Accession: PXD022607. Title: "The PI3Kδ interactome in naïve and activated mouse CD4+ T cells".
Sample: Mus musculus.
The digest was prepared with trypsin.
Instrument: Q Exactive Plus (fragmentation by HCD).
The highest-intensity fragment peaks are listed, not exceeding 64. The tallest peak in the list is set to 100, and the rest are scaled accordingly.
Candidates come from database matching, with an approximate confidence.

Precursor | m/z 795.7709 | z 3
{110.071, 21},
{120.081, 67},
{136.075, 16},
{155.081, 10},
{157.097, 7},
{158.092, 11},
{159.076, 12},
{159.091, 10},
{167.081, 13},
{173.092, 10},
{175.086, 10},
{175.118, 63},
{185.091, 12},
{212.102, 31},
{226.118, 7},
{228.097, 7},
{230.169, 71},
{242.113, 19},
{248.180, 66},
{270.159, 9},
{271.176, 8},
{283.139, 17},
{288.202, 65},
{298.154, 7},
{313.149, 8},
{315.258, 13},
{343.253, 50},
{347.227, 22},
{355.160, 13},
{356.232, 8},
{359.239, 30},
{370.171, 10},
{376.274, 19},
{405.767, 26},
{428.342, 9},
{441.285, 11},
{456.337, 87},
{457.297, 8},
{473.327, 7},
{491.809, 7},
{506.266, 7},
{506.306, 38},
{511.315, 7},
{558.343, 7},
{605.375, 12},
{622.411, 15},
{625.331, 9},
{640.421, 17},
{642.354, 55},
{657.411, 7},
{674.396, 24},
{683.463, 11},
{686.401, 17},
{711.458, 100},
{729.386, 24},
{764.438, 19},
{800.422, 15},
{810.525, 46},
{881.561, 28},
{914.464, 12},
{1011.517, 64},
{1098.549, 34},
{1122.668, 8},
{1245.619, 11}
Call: (tmt)-LIPSAVATGTFSPNASPGAEIR
How sure: 0.99
Could also be: none in contention
Monoisotopic mass: 2384.2903 Da | Matched intensity: 72% | Bonds covered: 15 of 21 | Source protein: Serine/threonine-protein kinase N1 (Pkn1, P70268) | Order not shown by the fragments: P3-S4, T8-T10, P17-E20
Assignments:
| m/z | ion |
|---|---|
| 175.118 | y1 |
| 288.202 | y2 |
| 642.354 | y6 |
| 729.386 | y7 |
| 800.422 | y8 |
| 914.464 | y9 |
| 1011.517 | y10 |
| 506.266 | y10 2+ |
| 1098.549 | y11 |
| 1245.619 | y12 |
| 343.253 | b1 |
| 456.337 | b2 |
| 640.421 | b4 |
| 711.458 | b5 |
| 810.525 | b6 |
| 881.561 | b7 |
| 158.092 | y1-NH3 |
| 271.176 | y2-NH3 |
| 625.331 | y6-NH3 |
| 622.411 | b4-H2O |
| 1122.668 | b10-H2O |
| 315.258 | a1 |
| 428.342 | a2 |
| 683.463 | a5 |
| 155.081 | internal PG |
| 157.097 | internal PS-CO |
| 159.076 | internal SA |
| 167.081 | internal PS-H2O |
| 173.092 | internal AT |
| 185.091 | internal PS |
| 212.102 | internal PN |
| 226.118 | internal PGA |
| 242.113 | internal SPG |
| 283.139 | internal PNA |
| 313.149 | internal ASPG |
| 355.160 | internal PGAE |
| 370.171 | internal SPNA |
| 120.081 | imm(F) |
| 230.169 | tag ion |